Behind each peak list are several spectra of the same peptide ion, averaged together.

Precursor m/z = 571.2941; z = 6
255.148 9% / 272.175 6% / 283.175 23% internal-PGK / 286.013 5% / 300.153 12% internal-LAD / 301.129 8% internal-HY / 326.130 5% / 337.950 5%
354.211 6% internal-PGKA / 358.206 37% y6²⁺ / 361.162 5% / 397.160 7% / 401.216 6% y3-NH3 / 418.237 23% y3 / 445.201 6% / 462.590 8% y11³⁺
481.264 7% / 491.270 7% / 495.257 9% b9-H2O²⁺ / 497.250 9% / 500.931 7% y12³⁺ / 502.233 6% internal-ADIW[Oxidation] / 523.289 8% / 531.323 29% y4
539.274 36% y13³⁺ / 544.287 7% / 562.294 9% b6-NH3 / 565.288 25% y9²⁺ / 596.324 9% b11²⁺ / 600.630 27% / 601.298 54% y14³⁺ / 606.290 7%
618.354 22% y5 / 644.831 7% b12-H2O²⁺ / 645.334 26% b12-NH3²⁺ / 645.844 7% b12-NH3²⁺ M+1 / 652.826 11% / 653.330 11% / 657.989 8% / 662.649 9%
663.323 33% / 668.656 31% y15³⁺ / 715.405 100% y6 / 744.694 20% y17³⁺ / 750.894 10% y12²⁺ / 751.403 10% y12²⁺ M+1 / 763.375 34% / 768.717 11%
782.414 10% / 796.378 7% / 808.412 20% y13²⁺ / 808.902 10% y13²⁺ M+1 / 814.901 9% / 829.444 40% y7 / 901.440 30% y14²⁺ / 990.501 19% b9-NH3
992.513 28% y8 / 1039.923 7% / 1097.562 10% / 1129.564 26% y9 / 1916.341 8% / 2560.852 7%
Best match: QPPGKALEWLADIW[Oxidation]WDDKKHYNPSLKDR
Confidence in the match: 80%

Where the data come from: Fragmentation mode: HCD.